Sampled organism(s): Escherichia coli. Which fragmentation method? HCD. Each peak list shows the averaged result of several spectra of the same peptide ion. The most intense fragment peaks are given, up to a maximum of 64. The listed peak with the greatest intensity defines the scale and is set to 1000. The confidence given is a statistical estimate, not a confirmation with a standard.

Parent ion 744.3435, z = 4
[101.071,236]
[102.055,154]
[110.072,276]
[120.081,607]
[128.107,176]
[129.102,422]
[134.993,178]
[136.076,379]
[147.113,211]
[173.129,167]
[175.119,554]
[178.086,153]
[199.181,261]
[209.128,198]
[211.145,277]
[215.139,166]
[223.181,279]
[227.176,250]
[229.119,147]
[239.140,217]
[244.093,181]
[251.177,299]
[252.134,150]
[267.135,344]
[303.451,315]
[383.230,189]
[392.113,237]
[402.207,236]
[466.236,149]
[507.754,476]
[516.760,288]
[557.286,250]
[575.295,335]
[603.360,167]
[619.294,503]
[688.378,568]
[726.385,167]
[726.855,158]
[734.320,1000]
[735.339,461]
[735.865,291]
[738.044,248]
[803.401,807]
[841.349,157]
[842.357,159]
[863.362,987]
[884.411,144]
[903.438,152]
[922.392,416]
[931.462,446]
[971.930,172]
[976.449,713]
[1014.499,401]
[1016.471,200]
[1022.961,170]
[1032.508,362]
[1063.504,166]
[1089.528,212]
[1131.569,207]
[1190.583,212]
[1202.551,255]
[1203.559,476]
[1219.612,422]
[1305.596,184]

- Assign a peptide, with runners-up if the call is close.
  RPFSSLDQTVDEM[Oxidation]FDTLLEN[Deamidated]GSYHR
Match probability: 99%

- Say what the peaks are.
  175.119 = y1, 619.294 = y5, 734.320 = y6, 863.362 = y7, 976.449 = y8, 1089.528 = y9, 1190.583 = y10, 1305.596 = y11, 922.392 = y15 2+, 971.930 = y16 2+, 575.295 = b5, 688.378 = b6, 803.401 = b7, 402.207 = b7 2+, 931.462 = b8, 466.236 = b8 2+, 1032.508 = b9, 516.760 = b9 2+, 1131.569 = b10, 557.286 = b5-H2O, 1014.499 = b9-H2O, 507.754 = b9-H2O 2+, 199.181 = int LL-CO, 215.139 = int TL, 227.176 = int LL, 229.119 = int LD, 244.093 = int DQ, 392.113 = int DEM[Oxidation], 101.071 = imm. Q, 102.055 = imm. E, 110.072 = imm. H, 120.081 = imm. F, 136.076 = imm. Y

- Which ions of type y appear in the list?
  y1, y5, y6, y7, y8, y9, y10, y11, y15 and y16.

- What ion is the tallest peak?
  Assignment for m/z 734.320: y6, i.e. the last 6 residues (NGSYHR), charge 1+.

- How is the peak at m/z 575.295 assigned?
  Peak m/z 575.295 -> b5: the first 5 residues (RPFSS), charge 1+.

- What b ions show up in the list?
  b5, b6, b7, b8, b9 and b10.